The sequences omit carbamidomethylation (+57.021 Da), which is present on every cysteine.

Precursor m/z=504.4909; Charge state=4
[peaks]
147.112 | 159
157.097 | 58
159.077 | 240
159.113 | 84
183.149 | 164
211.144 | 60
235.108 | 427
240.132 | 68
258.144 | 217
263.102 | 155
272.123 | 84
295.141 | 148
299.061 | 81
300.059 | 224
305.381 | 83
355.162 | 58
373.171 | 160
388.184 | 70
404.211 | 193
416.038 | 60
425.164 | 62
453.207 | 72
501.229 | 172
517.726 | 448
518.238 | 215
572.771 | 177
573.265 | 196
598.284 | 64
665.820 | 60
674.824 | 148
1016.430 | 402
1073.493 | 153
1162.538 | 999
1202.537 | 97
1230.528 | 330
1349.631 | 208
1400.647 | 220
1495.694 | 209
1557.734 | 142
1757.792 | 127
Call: TGVDFFSVPIELGPNGAEK + a calcium ion in place of two protons (+37.947 Da) (site open)
Reliability: probable, 90%
Fragment annotation:
147.112,y1
157.097,GV internal
159.077,b2
183.149,PI-CO internal
211.144,PI internal
235.108,FS internal
240.132,b3-H2O
258.144,b3
263.102,DF internal
272.123,GVD internal
295.141,FF internal
355.162,b4-H2O
373.171,b4
404.211,y4
501.229,y5-NH3
572.771,y11-H2O²⁺
573.265,y11-NH3²⁺
598.284,y6-NH3
665.820,y13-H2O²⁺
674.824,y13²⁺
1162.538,y11
1202.537,a11
1230.528,b11
1400.647,b13
1495.694,y14
1757.792,y16

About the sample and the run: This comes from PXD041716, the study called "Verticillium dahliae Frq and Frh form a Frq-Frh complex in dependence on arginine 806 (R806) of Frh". The analysed material came from Verticillium dahliae JR2. The sample: strain: JR2; material: mycelium; medium: simulated xylem medium; time: 2 days; extract: GFP pull-down eluate. Proteins were cut into peptides with trypsin. The instrument was Q Exactive HF. Fragment peaks have been charge-reduced to 1+ wherever their charge could be determined.